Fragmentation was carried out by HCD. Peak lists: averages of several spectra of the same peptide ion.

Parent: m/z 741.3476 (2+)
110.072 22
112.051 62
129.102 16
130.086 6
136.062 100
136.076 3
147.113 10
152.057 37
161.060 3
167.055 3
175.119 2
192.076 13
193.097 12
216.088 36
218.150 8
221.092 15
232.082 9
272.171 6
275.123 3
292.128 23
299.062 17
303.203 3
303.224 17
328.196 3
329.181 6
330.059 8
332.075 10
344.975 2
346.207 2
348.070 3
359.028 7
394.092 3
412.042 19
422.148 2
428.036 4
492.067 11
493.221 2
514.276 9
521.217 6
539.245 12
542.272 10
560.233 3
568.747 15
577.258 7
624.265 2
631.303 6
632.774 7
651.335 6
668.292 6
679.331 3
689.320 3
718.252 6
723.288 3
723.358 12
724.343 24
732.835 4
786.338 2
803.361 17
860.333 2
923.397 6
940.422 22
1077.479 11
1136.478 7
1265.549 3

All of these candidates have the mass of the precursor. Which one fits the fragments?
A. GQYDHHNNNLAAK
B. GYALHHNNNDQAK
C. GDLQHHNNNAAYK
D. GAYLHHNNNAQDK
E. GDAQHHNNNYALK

B
Matched fragment ions of the b and y series: 4 for A, 17 for B, 2 for C, 10 for D and 2 for E.

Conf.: high, 99%
Identified fragments: 147.11: y1; 218.15: y2; 346.21: y3; 689.32: y6; 803.36: y7; 940.42: y8; 1077.48: y9; 539.25: y9²⁺; 631.30: y11²⁺; 221.09: b2; 292.13: b3; 542.27: b5; 679.33: b6; 1136.48: b10; 568.75: b10²⁺; 632.77: b11²⁺; 668.29: b12²⁺; 129.10: y1-H2O; 130.09: y1-NH3; 328.20: y3-H2O; 329.18: y3-NH3; 786.34: y7-NH3; 923.40: y8-NH3; 560.23: b10-NH3²⁺; 624.27: b11-NH3²⁺; 193.10: a2; 514.28: a5; 651.34: a6; 732.84: parent-NH3²⁺; 110.07: imm H; 136.08: imm Y